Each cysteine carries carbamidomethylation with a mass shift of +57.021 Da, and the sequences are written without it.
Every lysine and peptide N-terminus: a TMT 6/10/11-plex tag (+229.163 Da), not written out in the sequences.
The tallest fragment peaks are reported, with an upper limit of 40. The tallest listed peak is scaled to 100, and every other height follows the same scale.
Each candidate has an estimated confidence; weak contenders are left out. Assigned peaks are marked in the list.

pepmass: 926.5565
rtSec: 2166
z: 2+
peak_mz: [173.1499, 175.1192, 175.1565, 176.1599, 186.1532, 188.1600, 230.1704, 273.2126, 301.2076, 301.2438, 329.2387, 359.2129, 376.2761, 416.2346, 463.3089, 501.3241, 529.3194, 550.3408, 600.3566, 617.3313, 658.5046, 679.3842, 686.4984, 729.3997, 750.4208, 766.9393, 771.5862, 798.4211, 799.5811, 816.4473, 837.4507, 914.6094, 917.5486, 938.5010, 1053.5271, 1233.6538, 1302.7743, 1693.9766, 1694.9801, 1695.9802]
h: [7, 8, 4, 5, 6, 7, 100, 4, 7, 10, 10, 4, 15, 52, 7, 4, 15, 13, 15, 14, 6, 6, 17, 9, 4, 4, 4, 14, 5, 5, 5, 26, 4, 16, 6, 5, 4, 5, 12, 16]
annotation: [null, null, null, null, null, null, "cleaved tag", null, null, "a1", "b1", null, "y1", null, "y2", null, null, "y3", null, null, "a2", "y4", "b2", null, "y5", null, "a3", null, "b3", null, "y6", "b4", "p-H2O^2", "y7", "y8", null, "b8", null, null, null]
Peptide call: VKIDTSAESSK
Certainty: near certain, 99%
Not ruled out: none
Mass error: +3.4 ppm; Matched intensity: 54%; Bond coverage: 10 of 10; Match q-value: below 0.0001; Protein's organism: Mus musculus; Measured neutral mass: 1851.098 Da; Order not fixed by the main ion series: none

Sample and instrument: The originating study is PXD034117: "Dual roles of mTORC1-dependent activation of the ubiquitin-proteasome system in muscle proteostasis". The biological material was derived from Mus musculus. Recorded for this sample: material: skeletal muscle. The protein sample was treated with trypsin for digestion. Analysis was carried out on Q Exactive HF.